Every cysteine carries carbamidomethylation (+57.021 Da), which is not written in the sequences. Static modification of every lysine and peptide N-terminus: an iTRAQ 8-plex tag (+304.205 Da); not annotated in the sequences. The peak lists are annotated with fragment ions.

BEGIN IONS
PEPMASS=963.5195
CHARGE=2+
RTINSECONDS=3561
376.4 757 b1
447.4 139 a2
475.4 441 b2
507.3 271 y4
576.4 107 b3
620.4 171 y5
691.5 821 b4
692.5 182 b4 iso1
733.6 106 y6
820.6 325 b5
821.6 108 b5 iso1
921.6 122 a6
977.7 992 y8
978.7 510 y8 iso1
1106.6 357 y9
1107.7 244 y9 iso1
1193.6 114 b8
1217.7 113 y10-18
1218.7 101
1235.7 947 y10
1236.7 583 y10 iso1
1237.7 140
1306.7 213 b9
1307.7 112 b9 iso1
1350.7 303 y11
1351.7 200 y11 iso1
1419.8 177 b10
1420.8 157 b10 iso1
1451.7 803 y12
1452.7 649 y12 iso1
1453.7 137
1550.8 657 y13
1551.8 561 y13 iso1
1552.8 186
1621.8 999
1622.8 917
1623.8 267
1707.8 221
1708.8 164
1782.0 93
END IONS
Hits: {"AVTDEEPFLIFANR": 0.99}
PTMs: only the fixed ones; Chemical formula: C81[13C]7H136N21[15N]O26; Mass error: +2.2 ppm; Share of listed intensity explained: 78%; Cleavages seen: 9 of 13; From protein: Prolow-density lipoprotein receptor-related protein 1 (Lrp1, G3V928); Position in protein: 3024-3037; Neutral mass: 1925.024 Da; Stretches of unproven order: P7-F8, F11-R14

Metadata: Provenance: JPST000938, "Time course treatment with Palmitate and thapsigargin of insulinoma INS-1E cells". Species: Rattus rattus. Recorded for this sample: material: INS-1E insulinoma cells; strain: INS-1E. Cleavage enzyme: trypsin. Note that the data were acquired on LTQ Orbitrap Velos with CID fragmentation. MS2 resolution: low (0.5 m/z tolerance).